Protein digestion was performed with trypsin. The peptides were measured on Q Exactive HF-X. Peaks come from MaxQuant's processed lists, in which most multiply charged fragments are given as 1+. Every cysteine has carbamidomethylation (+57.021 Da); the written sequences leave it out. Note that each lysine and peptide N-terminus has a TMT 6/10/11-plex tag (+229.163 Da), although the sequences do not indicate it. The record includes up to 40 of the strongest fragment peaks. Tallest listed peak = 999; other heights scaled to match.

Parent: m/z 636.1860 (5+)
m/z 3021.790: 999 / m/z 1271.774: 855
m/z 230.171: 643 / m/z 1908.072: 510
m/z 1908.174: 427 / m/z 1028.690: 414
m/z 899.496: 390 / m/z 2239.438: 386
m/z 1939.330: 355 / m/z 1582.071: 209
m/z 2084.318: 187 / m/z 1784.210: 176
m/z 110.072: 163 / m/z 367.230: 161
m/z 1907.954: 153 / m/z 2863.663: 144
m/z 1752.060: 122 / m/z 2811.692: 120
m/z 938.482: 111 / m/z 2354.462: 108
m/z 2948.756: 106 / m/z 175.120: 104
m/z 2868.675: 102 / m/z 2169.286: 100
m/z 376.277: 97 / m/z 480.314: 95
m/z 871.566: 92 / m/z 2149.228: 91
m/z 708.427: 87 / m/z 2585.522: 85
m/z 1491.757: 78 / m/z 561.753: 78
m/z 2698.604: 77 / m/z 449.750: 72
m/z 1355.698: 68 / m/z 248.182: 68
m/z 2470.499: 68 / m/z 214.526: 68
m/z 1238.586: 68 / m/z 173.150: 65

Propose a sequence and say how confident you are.
1) HLLDDN(deam)GQDKPVKPPTKK (confidence 98%)

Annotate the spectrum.
immonium H (110.072), tag ion (230.171), b1+ (367.230), y1+ (376.277), b2+ (480.314), b4+ (708.427), b6+ (938.482), y5+ (1028.690), b9+ (1238.586), y8+ (1582.071), y9+ (1939.330), b13+ (2149.228), y12+ (2239.438), y13+ (2354.462)

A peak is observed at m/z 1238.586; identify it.
The ion at m/z 1238.586 is b9+, corresponding to the first 9 residues (HLLDDNGQD), charge 1+.

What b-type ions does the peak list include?
b1, b2, b4, b6, b9 and b13.